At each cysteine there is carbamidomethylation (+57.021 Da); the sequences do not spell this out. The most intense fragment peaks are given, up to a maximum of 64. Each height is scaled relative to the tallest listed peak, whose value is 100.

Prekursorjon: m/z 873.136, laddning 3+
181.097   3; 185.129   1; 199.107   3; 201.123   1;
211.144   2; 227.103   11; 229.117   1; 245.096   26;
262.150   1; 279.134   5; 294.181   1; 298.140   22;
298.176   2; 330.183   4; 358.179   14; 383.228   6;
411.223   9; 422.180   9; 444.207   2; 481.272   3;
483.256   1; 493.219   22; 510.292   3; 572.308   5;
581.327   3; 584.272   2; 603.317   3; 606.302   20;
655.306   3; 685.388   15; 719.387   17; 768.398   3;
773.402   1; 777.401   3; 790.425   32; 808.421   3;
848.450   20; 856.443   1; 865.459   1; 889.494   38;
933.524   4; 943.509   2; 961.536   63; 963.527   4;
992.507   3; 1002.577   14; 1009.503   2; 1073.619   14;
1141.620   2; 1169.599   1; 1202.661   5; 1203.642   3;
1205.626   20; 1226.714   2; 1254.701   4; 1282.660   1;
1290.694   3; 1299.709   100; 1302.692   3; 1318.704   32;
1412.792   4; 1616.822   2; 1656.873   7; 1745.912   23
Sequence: KGDTVAIYLPM(+15.99)IPEAIVALLACSR
Match confidence: very likely
Next best: none found
Formula: C117H197N29O34S2
Calculated monoisotopic mass: 2616.4019 Da
Explained intensity: 86%
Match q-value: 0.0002
Protein match: Acetyl-coenzyme A synthetase (SMACR_04207, A0A8S8ZCQ0)
Residues: 149-172
Species: Sordaria macrospora
Order taken from the database: K1-A6, P10-M11, S23-R24
Peak labels: y2 262.15 | y3 422.18 | y4 493.22 | y5 606.30 | y6 719.39 | y7 790.43 | y8 889.49 | y9 1002.58 | y10 1073.62 | y11 1202.66 | y12 1299.71 | y13 1412.79 | y15 1656.87 | b6 572.31 | b7 685.39 | b8 848.45 | b9 961.54 | b9++ 481.27 | b11 1205.63 | b11++ 603.32 | b12 1318.70 | b15++ 808.42 | y7-NH3 773.40 | b5-H2O 483.26 | b11-CH4SO 1141.62 | b12-CH4SO 1254.70 | b16-NH3++ 856.44 | int. AI 185.13 | int. PE-CO 199.11 | int. TV 201.12 | int. LP 211.14 | int. PE 227.10 | int. PM(+15.99) 245.10 | int. PEA 298.14 | int. LPM(+15.99) 358.18 | int. IPEA 411.22 | int. PEAIV 510.29 | int. PEAIVA 581.33 | int. PM(+15.99)IPE 584.27

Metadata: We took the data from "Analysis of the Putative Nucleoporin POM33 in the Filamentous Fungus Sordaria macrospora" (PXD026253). The biological material was derived from Sordaria macrospora. The study asks which proteins interact with the putative nucleoporin POM33 in Sordaria macrospora, and whether it anchors the STRIPAK complex. TagRFP-T pulldowns from a POM33-TagRFP-T complemented deletion strain were compared with a free TagRFP-T control strain, with three biological replicates in two independent experiments, followed by label-free quantification. Recorded for this sample: material: mycelium; medium: biomalt maize medium (BMM), liquid; time: 3 days growth; extract: anti-TagRFP-T pulldown, in-gel tryptic digest. Enzymatic digestion was performed using trypsin. MS instrument: Q Exactive HF. Multiply charged fragments may be listed at their singly charged m/z, since the data were charge-deconvoluted.